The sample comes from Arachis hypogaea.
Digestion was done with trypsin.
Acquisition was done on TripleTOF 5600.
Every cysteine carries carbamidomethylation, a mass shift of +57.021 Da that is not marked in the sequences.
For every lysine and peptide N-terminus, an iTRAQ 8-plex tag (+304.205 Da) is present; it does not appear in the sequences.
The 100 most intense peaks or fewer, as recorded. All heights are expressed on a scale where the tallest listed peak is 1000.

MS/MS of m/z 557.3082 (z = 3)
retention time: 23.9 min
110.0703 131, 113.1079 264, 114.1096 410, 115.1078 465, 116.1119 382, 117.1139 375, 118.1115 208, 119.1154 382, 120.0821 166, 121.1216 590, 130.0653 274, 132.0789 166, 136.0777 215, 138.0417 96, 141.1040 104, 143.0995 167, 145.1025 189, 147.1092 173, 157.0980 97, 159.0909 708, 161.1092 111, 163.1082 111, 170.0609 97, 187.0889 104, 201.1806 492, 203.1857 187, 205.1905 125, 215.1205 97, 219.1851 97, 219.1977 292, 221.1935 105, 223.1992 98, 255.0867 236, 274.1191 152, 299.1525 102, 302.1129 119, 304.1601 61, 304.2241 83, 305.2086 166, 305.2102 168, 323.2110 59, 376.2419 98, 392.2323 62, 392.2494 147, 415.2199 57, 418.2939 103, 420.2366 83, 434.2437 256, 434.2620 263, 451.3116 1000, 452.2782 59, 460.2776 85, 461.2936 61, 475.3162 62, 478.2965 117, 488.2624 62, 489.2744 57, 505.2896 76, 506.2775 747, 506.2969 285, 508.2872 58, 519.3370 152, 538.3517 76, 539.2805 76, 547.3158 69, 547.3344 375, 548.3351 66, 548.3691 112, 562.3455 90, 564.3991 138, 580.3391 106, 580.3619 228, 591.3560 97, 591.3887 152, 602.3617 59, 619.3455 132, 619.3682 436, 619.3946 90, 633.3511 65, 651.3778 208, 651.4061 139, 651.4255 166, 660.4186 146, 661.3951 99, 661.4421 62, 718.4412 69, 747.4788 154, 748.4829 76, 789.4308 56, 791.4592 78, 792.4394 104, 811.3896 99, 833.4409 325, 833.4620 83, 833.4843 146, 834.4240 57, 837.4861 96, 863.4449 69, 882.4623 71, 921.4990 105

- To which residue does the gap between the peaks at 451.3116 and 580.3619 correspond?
  A residue mass of 129.0426, that of glutamate (E), matches the observed gap of 129.0503.

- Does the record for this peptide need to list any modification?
  None to report.

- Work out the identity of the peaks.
  451.3116 (y1), 580.3619 (y2), 651.4061 (y3), 837.4861 (y4), 392.2494 (b1), 506.2969 (b2), 619.3682 (b3), 718.4412 (b4), 833.4620 (b5), 562.3455 (y2-H2O), 488.2624 (b2-H2O), 489.2744 (b2-NH3), 602.3617 (b3-NH3), 478.2965 (a2), 591.3887 (a3), 159.0909 (immonium W), 305.2102 (whole tag), 113.1079 (reporter ion), 114.1096 (reporter ion), 115.1078 (reporter ion), 116.1119 (reporter ion), 117.1139 (reporter ion), 118.1115 (reporter ion), 119.1154 (reporter ion), 121.1216 (reporter ion)

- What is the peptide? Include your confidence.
  1. SNIVDWAEK (prob. 99%)

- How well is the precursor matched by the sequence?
  Computed m/z 557.3172, giving -16.1 ppm error.

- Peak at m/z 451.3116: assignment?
  Assignment for m/z 451.3116: y1, i.e. the last residue (K), charge 1+.

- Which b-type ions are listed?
  b1, b2, b3, b4 and b5.